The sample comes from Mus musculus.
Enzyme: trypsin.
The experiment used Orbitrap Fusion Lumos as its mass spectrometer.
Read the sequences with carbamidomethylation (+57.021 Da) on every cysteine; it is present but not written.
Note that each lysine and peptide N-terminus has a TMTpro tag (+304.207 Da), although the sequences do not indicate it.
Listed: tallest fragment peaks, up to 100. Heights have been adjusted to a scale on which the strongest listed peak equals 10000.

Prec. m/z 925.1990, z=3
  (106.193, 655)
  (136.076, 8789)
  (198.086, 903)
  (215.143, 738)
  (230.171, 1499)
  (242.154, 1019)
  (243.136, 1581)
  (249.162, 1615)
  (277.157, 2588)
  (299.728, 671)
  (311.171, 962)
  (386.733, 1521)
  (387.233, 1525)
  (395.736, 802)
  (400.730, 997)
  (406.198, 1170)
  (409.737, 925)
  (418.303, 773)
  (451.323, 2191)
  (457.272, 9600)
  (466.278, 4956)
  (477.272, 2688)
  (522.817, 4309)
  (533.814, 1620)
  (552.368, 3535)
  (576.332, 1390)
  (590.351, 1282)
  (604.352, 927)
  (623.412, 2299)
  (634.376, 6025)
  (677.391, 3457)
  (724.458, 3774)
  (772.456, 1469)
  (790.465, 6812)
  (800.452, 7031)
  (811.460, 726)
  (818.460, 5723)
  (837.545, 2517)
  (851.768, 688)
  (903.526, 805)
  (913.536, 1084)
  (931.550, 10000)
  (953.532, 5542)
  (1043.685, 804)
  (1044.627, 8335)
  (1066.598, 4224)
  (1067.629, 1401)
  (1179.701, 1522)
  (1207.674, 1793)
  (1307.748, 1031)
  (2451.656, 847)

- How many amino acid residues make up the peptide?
  Residues: 20.

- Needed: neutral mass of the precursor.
  Applying (m/z − 1.00728) × 3 yields 2772.575 Da.

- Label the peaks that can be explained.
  [(136.076, "immonium Y"), (451.323, "y1"), (477.272, "b2"), (552.368, "y2"), (576.332, "b3"), (623.412, "y3"), (677.391, "b4"), (724.458, "y4"), (772.456, "b5-H2O"), (790.465, "b5"), (837.545, "y5"), (953.532, "b6"), (1066.598, "b7"), (1179.701, "b8"), (1307.748, "b9")]

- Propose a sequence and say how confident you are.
  DGVTLYLLQSVDQSLLTATK
Estimated probability: 90%

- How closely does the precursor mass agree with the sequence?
  The m/z calculates to 925.1996, so the error is -0.7 ppm.

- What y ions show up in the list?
  y1, y2, y3, y4 and y5.

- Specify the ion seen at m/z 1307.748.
  The identity of the m/z 1307.748 peak is b9: the first 9 residues (DGVTLYLLQ), charge 1+.

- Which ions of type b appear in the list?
  b2, b3, b4, b5, b6, b7, b8 and b9.